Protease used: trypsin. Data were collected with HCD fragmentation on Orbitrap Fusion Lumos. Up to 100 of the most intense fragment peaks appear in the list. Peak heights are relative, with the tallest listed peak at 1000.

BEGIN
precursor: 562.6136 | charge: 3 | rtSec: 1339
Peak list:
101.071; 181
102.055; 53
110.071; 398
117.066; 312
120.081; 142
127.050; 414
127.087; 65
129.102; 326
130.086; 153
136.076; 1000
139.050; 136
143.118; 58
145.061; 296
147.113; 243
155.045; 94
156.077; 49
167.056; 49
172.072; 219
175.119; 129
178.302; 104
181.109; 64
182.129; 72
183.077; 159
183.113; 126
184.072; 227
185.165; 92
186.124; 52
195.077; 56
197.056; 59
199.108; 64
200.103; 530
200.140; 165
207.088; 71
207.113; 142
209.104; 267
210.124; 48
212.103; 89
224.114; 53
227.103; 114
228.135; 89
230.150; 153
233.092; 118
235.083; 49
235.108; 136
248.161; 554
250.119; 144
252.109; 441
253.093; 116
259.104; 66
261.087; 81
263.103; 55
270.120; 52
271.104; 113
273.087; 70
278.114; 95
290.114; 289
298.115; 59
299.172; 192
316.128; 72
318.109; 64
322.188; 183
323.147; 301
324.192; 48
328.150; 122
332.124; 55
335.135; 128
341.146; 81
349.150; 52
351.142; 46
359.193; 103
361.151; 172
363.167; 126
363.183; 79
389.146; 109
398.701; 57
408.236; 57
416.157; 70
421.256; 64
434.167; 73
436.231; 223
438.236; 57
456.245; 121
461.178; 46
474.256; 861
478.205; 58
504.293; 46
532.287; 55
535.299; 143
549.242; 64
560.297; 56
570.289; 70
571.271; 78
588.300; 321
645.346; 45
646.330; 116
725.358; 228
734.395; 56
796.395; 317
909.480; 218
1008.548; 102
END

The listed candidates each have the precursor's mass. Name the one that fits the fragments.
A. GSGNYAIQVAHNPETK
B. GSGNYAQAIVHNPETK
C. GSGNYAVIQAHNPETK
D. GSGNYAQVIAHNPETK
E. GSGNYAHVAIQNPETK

Answer: D
Matched b and y ions by option: 10 for A, 9 for B, 10 for C, 12 for D and 6 for E.

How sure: 0.99
Ions assigned:
immonium Q 101.071
immonium E 102.055
immonium H 110.071
a2 117.066
b2-H2O 127.050
y1-H2O 129.102
y1-NH3 130.086
immonium Y 136.076
b2 145.061
y1 147.113
internal GN 172.072
internal AH-CO 181.109
b3-H2O 184.072
internal PE-CO 199.108
internal AQ 200.103
internal QV-CO 200.140
internal YA-CO 207.113
internal AH 209.104
internal NP 212.103
internal HN-CO 224.114
internal PE 227.103
internal QV 228.135
y2-H2O 230.150
internal YA 235.108
y2 248.161
internal NY-CO 250.119
internal HN 252.109
internal SGN 259.104
internal NY 278.114
b4-H2O 298.115
internal AQV 299.172
b4 316.128
internal IAH 322.188
internal AHN 323.147
internal PET 328.150
internal GNY 335.135
internal NPE 341.146
internal NYA 349.150
y3-H2O 359.193
internal YAQ 363.167
y6²⁺ 363.183
y7²⁺ 398.701
internal VIAH 421.256
internal IAHN 436.231
y4-H2O 456.245
b5-H2O 461.178
y4 474.256
internal HNPE 478.205
y10-NH3²⁺ 560.297
y5-H2O 570.289
y5-NH3 571.271
y5 588.300
y6 725.358
y7 796.395
y8 909.480
y9 1008.548